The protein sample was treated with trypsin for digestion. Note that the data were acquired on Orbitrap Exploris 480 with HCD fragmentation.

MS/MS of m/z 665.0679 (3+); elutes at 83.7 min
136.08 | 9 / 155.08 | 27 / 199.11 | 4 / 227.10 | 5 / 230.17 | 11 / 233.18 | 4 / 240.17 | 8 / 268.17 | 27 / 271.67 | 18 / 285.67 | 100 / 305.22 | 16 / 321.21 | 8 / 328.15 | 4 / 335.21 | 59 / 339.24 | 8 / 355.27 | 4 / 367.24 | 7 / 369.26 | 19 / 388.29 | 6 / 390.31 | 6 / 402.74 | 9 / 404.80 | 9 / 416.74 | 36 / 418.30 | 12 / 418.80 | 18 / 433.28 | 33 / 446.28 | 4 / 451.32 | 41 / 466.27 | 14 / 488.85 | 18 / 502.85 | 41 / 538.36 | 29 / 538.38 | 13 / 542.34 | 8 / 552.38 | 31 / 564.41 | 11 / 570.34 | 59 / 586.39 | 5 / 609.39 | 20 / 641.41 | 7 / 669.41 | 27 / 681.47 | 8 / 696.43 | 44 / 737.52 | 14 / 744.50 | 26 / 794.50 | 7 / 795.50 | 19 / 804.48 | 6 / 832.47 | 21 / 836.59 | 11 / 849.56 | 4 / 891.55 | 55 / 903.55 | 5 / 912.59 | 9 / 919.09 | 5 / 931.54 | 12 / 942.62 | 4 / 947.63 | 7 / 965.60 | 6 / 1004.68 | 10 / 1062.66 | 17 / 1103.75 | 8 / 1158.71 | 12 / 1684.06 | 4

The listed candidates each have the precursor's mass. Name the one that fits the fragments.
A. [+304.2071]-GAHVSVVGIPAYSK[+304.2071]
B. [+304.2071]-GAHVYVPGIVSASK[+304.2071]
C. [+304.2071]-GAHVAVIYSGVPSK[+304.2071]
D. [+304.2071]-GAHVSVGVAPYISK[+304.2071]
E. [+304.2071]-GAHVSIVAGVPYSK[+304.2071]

Option B. Matched b and y ions: 7 for A, 16 for B, 7 for C, 7 for D and 7 for E.

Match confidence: almost certain
Fragment ions: {"136.08": "Y immonium", "155.08": "internal-PG", "268.17": "internal-PGI", "285.67": "b3(2+)", "305.22": "intact tag", "335.21": "b4(2+)", "367.24": "internal-VPGI", "416.74": "b5(2+)", "433.28": "b2", "446.28": "y6-NH3(2+)", "451.32": "y1", "466.27": "b6(2+)", "538.36": "y2", "542.34": "a3", "570.34": "b3", "609.39": "y3", "641.41": "a4", "669.41": "b4", "696.43": "y4", "795.50": "y5", "804.48": "a5", "832.47": "b5", "891.55": "y6-NH3", "903.55": "a6", "931.54": "b6", "965.60": "y7", "1062.66": "y8"}